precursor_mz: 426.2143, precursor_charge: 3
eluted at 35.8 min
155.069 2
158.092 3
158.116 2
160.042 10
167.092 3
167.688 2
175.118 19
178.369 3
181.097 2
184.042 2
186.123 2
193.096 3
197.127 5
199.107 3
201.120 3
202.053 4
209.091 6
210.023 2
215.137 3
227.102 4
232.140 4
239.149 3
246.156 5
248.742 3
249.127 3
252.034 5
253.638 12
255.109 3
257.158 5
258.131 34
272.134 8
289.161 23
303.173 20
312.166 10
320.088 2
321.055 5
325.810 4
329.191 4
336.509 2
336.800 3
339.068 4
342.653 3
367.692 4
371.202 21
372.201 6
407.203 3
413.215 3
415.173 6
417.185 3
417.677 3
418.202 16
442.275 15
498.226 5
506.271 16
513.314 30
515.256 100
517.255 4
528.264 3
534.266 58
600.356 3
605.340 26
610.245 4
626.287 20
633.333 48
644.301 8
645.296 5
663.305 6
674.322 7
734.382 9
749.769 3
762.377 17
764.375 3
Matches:
1. VRDYVEPENR (confidence 0.99)
Modified residues: none
Calculated monoisotopic mass: 1275.6208 Da
Intensity explained: 64%
Bond coverage: 7 of 9
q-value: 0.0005
Residues the ladder does not order: V1-D3
Fragment ions: y4 (515.256) | b4 (534.266) | b5 (633.333) | y4^2 (258.131) | a5 (605.340) | y2 (289.161) | b3 (371.202) | y5-H2O (626.287) | y1 (175.118) | b6 (762.377) | a4 (506.271) | y3 (418.202) | a6 (734.382) | y2-NH3 (272.134) | y5 (644.301) | internal EP-H2O (209.091) | y4-NH3 (498.226) | internal EP (227.102) | b2-NH3 (239.149) | y1-NH3 (158.092) | internal EP-CO (199.107) | y4-H2O^2 (249.127)

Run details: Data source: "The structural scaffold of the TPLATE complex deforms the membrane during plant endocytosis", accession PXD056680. The sample under study is from Arabidopsis thaliana. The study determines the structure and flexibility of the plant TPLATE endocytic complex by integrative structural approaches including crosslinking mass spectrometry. Purified TPLATE complex crosslinked with DSSO in solution, reduced, alkylated, Trypsin/LysC digested; nanoLC on 50 cm μPAC C18 column, Orbitrap Fusion Lumos data-dependent acquisition with stepped HCD. The peptides result from digestion with trypsin.